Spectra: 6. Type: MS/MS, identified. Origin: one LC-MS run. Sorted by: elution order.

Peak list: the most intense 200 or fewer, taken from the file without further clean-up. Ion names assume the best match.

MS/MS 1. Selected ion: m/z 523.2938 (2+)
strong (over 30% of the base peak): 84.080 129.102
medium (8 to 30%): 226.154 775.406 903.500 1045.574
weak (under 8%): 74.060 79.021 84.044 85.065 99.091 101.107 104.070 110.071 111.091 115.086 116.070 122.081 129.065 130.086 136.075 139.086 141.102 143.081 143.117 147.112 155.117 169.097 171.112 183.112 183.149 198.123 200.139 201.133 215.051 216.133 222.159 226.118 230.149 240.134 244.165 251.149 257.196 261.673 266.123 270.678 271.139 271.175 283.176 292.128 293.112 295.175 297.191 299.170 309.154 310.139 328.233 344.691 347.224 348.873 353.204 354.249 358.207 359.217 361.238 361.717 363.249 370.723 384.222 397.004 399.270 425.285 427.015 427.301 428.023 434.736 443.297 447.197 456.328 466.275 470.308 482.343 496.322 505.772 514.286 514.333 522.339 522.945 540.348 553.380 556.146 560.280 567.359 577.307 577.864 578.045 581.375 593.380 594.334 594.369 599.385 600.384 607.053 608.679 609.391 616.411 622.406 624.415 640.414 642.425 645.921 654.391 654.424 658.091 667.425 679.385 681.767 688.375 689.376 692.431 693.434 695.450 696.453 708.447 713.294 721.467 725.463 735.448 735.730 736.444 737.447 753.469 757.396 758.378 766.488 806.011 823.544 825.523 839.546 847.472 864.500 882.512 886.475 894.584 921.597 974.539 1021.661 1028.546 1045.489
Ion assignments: 310.139 y2 | 447.197 y3 | 560.280 y4 | 688.375 y5 | 344.691 y5^2 | 775.406 y6 | 903.500 y7 | 974.539 y8 | 143.081 b2 | 271.175 b3 | 358.207 b4 | 599.385 b6 | 736.444 b7 | 864.500 b8 | 292.128 y2-18 | 293.112 y2-17 | 757.396 y6-18 | 758.378 y6-17 | 886.475 y7-17 | 581.375 b6-18 | 847.472 b8-17 | 115.086 a2 | 708.447 a7 | 514.286 prec-18^2 | 1045.574 prec | 84.044 imm. Q-17 | 84.080 imm. K-17 | 101.107 imm. K | 110.071 imm. H | 136.075 imm. Y | 600.384 b6 isotope | 689.376 y5 isotope | 737.447 b7 isotope
Suggested sequence: AAKSKIHQY
How sure: confident, 99%

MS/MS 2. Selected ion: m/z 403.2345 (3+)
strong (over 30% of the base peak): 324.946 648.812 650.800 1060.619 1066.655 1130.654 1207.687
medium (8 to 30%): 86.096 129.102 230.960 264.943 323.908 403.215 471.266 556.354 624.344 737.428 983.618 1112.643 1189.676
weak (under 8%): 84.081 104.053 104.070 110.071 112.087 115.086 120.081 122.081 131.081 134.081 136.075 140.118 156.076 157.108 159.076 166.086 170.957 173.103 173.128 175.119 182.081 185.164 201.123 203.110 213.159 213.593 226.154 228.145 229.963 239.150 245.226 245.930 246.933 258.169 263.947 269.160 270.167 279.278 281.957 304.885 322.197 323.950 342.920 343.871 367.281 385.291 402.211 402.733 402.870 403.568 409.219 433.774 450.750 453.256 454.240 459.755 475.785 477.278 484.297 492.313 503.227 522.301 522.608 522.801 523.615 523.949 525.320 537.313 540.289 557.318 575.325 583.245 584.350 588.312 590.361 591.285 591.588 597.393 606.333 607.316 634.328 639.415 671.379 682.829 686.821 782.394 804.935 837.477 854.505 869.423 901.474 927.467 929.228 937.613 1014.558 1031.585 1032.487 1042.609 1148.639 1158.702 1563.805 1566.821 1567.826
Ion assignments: 166.086 y1 | 409.219 y3 | 537.313 y4 | 269.160 y4^2 | 624.344 y5 | 737.428 y6 | 228.145 b2 | 471.266 b4 | 584.350 b5 | 671.379 b6 | 1042.609 b9 | 606.333 y5-18 | 607.316 y5-17 | 453.256 b4-18 | 454.240 b4-17 | 556.354 a5 | 1207.687 prec | 84.081 imm. K-17 | 86.096 imm. L/I | 112.087 imm. R-17 | 120.081 imm. F
Suggested sequence: RAKDLSKRSF
How sure: probable, 90%

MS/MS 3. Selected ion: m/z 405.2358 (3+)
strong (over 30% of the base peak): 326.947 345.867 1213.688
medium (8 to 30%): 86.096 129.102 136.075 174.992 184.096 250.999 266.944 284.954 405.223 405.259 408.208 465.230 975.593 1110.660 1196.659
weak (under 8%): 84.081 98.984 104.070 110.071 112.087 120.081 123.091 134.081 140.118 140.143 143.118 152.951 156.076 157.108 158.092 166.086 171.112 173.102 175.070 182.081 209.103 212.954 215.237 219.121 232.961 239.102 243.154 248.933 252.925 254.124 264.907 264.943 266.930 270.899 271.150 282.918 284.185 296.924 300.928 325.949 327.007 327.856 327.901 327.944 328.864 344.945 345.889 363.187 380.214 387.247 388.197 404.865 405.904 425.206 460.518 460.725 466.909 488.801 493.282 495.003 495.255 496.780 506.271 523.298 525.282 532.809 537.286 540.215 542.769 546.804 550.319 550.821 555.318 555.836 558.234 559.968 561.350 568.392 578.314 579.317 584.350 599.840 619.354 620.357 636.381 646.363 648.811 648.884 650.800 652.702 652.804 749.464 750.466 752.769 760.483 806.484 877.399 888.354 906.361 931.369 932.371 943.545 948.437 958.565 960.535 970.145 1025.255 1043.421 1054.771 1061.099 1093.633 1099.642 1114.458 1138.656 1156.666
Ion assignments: 239.102 y2 | 523.298 y4 | 636.381 y5 | 749.464 y6 | 806.484 y7 | 943.545 y8 | 1099.642 y9 | 271.150 b2 | 408.208 b3 | 465.230 b4 | 578.314 b5 | 975.593 b8 | 1138.656 b9 | 506.271 y4-17 | 619.354 y5-17 | 254.124 b2-17 | 958.565 b8-17 | 243.154 a2 | 380.214 a3 | 550.319 a5 | 1110.660 a9 | 1213.688 prec | 84.081 imm. K-17 | 86.096 imm. L/I | 110.071 imm. H | 112.087 imm. R-17 | 136.075 imm. Y | 579.317 b5 isotope | 620.357 y5-17 isotope | 750.466 y6 isotope
Suggested sequence: NRHGLIRKYG
How sure: confident, 99%

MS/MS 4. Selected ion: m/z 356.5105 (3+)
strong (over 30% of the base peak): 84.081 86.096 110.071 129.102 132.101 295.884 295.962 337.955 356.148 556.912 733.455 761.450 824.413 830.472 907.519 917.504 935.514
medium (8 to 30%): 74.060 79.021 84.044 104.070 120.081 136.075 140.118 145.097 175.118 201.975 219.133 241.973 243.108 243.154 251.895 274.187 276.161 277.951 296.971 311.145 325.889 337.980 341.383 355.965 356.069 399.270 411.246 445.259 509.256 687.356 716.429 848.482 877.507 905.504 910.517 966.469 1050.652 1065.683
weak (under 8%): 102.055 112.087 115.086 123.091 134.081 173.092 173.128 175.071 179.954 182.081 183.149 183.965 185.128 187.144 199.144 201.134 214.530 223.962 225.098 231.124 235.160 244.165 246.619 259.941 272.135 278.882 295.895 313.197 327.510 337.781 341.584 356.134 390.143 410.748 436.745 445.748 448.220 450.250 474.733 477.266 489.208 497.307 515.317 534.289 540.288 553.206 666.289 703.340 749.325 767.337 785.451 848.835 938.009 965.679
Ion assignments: 243.108 y2 | 390.143 y3 | 553.206 y4 | 666.289 y5 | 767.337 y6 | 448.220 y7^2 | 966.469 y8 | 173.092 b2 | 515.317 b5 | 225.098 y2-18 | 489.208 y4-64 | 703.340 y6-64 | 749.325 y6-18 | 474.733 y8-18^2 | 497.307 b5-18 | 74.060 a1 | 145.097 a2 | 84.081 imm. K-17 | 86.096 imm. L/I | 110.071 imm. H | 136.075 imm. Y
Suggested sequence: TAKTLYM(ox)SH
How sure: probable, 90%

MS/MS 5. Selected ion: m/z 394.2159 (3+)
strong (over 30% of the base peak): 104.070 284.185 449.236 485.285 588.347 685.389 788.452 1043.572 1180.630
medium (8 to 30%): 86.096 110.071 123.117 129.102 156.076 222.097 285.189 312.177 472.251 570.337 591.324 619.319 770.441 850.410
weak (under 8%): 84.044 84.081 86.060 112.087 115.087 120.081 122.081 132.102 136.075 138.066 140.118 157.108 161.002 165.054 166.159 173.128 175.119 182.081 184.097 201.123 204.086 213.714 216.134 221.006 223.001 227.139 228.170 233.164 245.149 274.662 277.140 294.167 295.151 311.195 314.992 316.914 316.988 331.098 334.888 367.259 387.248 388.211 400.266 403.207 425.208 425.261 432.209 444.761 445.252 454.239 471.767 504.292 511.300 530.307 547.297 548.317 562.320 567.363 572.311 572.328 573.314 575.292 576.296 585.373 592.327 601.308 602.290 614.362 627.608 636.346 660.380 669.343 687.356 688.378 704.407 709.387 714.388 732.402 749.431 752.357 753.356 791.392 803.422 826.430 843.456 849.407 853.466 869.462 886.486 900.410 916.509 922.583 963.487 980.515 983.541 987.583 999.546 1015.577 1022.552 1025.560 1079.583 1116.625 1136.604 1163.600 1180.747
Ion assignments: 156.076 y1 | 312.177 y2 | 449.236 y3 | 562.320 y4 | 709.387 y5 | 980.515 y7 | 1079.583 y8 | 201.123 b2 | 472.251 b4 | 619.319 b5 | 732.402 b6 | 869.462 b7 | 1025.560 b8 | 138.066 y1-18 | 294.167 y2-18 | 295.151 y2-17 | 432.209 y3-17 | 963.487 y7-17 | 454.239 b4-18 | 601.308 b5-18 | 602.290 b5-17 | 714.388 b6-18 | 173.128 a2 | 591.324 a5 | 704.407 a6 | 388.211 prec-18^3 | 1180.630 prec | 86.096 imm. L/I | 110.071 imm. H | 112.087 imm. R-17 | 120.081 imm. F | 592.327 a5 isotope
Suggested sequence: TVRDFIHRH
How sure: confident, 99%

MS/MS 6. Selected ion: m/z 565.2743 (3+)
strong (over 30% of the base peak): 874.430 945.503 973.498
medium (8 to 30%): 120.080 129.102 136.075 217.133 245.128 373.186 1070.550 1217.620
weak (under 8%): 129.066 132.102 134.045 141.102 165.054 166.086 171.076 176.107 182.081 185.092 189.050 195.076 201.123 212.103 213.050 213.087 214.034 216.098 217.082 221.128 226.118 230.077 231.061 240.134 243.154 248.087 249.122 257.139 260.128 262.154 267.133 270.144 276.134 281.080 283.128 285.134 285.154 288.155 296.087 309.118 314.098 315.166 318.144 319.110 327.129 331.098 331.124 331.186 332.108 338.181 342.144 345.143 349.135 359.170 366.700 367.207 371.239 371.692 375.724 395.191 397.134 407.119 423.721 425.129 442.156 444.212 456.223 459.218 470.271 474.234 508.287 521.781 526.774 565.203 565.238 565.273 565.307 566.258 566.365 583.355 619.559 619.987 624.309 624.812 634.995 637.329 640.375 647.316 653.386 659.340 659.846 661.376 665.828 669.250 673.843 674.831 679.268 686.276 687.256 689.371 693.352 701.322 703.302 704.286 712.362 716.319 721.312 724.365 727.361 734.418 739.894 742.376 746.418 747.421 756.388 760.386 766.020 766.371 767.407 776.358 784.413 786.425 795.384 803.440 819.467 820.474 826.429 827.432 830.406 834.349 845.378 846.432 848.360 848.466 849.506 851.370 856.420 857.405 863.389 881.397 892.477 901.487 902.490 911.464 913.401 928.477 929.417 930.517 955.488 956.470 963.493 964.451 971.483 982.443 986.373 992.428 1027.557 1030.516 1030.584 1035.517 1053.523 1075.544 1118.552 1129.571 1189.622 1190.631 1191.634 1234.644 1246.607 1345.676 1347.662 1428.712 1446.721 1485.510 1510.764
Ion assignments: 134.045 y1 | 248.087 y2 | 349.135 y3 | 721.312 y6 | 285.134 b2 | 659.340 b5 | 760.386 b6 | 874.430 b7 | 973.498 b8 | 1070.550 b9 | 1217.620 b10 | 1345.676 b11 | 1446.721 b12 | 230.077 y2-18 | 231.061 y2-17 | 331.124 y3-18 | 332.108 y3-17 | 703.302 y6-18 | 704.286 y6-17 | 742.376 b6-18 | 371.692 b6-18^2 | 856.420 b7-18 | 857.405 b7-17 | 955.488 b8-18 | 956.470 b8-17 | 1053.523 b9-17 | 526.774 b9-18^2 | 1428.712 b12-18 | 257.139 a2 | 846.432 a7 | 945.503 a8 | 1189.622 a10 | 565.273 prec^3 | 216.098 internal-TN | 217.133 internal-PF-28 | 221.128 internal-FT-28 | 245.128 internal-PF | 249.122 internal-FT | 276.134 internal-FQ | 315.166 internal-TNV | 373.186 internal-PFQ | 474.234 internal-PFQT | 120.080 imm. F | 1190.631 a10 isotope | 1191.634 a10 2nd isotope
Suggested sequence: FHRAFTNVPFQTND
How sure: confident, 99%

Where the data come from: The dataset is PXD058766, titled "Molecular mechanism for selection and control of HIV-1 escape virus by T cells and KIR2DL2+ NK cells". Species in the dataset: Homo sapiens and Human immunodeficiency virus 1. Sample conditions: strain: CD4.221-C*12:02; material: B lymphoblastoid cells; treatment: HIV-1 NL4-3 infection; genotype: virus wild type; time: 3 days post infection; extract: HLA class I peptides (W6/32 immunoprecipitation); fraction: odd fraction pool. No protease step here; the peptides were measured undigested. For these measurements the instrument was Q Exactive HF.